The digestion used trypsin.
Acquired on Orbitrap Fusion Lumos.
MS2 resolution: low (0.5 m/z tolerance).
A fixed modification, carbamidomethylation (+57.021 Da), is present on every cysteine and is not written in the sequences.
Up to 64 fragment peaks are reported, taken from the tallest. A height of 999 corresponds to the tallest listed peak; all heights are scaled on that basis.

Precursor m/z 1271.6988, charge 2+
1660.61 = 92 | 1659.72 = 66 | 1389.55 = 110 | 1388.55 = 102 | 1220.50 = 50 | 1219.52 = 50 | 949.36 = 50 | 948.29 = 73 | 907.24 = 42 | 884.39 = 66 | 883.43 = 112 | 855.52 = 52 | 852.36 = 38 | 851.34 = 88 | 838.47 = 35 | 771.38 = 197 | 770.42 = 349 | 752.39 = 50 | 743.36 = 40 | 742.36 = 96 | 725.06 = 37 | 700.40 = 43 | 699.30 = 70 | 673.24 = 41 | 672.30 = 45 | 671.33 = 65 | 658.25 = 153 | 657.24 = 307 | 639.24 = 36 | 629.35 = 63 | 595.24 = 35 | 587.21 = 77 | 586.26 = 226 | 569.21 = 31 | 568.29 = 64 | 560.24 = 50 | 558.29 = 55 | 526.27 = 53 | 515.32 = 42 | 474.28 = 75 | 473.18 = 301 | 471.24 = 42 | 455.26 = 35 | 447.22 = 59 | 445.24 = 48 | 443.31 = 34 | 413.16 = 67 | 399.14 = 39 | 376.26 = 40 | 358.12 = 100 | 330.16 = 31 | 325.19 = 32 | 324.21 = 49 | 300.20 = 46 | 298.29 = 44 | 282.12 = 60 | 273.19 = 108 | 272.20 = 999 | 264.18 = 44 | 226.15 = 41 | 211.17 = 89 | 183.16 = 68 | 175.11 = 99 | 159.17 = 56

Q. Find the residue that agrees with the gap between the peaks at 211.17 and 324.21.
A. Measured gap 113.04 versus residue mass 113.08: a match to leucine or isoleucine (L/I).

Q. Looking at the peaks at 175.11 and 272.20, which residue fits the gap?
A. Measured gap 97.09 versus residue mass 97.05: a match to proline (P).

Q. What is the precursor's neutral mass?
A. Taking the proton mass 1.00728 off the m/z and then multiplying by 2 gives 2541.383 Da.

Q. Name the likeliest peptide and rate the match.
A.
* LPLFDLAIPTELPGVDTHILDPR (near certain, 99%)

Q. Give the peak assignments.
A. 175.11: y(1) | 183.16: a(2) | 211.17: b(2) | 272.20: y(2) | 324.21: b(3) | 443.31: a(4) | 471.24: b(4) | 558.29: a(5) | 568.29: b(5)-H2O | 569.21: b(5)-H2O isotope | 586.26: b(5) | 587.21: b(5) isotope | 595.24: y(5)-H2O | 671.33: a(6) | 699.30: b(6) | 742.36: a(7) | 752.39: b(7)-H2O | 770.42: b(7) | 771.38: b(7) isotope | 851.34: y(7) | 852.36: y(7) isotope | 855.52: a(8) | 883.43: b(8) | 884.39: b(8) isotope | 948.29: y(8)-H2O | 1219.52: y(11) | 1659.72: y(15)

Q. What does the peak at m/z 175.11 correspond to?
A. m/z 175.11, ion y(1), the last residue (R), charge 1+.

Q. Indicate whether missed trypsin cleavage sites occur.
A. No site was missed.

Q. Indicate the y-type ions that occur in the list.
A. y1, y2, y7, y11 and y15.

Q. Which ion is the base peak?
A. m/z 272.20 corresponds to y(2), i.e. the last 2 residues (PR), charge 1+.